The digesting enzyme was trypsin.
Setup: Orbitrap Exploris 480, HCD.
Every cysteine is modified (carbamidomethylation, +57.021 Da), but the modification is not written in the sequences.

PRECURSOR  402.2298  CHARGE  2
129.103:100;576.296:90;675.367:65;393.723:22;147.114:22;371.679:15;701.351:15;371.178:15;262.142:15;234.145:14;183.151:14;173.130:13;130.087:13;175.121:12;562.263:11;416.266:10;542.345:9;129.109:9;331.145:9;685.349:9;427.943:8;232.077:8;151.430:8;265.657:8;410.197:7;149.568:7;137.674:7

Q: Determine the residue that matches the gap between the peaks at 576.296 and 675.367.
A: A gap of 99.071 fits valine (V), residue mass 99.068.

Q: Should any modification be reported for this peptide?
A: No modifications to list.

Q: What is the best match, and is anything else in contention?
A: KVCAVAR 98%

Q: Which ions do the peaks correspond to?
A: 175.121: y1, 331.145: internal-VCA, 371.178: b3-NH3, 393.723: prec-NH3++, 416.266: y4, 576.296: y5, 675.367: y6

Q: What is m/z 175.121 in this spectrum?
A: The signal at m/z 175.121 is annotated y1: the last residue (R), charge 1+.

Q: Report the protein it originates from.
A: LOW QUALITY PROTEIN: baculoviral IAP repeat-containing protein 6-like (LOC113492500, A0A7E5VBV7), residues 523 to 529.

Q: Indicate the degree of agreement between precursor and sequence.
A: From the calculated m/z, 402.2314, an error of -4.1 ppm follows.